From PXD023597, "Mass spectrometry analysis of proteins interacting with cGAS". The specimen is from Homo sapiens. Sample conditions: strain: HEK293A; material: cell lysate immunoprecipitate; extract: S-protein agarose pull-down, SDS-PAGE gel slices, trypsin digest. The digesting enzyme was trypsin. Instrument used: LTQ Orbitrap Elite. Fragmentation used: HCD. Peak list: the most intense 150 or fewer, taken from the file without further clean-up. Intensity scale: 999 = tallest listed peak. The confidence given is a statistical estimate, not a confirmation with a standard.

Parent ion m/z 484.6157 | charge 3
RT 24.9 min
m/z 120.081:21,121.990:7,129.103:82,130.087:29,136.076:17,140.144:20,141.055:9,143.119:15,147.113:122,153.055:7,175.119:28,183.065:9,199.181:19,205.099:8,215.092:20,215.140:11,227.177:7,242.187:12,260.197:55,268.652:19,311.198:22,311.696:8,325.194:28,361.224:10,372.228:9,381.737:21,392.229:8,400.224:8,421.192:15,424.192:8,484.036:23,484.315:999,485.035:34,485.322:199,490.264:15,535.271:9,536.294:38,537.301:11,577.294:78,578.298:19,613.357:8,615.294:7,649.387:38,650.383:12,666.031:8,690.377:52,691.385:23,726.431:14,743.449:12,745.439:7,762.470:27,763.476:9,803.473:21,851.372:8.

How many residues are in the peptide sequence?
12 residues.

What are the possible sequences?
1) LRHEILLSQ[Deamidated]SVR [99%]

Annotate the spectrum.
y1 = 175.119, y3 = 361.224, y4 = 490.264, y5 = 577.294, y6 = 690.377, y7 = 803.473, b4 = 536.294, b4^2 = 268.652, b5 = 649.387, b5^2 = 325.194, b6 = 762.470, b6^2 = 381.737, b6-17 = 745.439, b4 13C = 537.301, y5 13C = 578.298, y6 13C = 691.385, b6 13C = 763.476

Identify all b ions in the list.
b4, b5 and b6.

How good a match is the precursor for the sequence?
The error is -0.2 ppm relative to the theoretical m/z of 484.6158.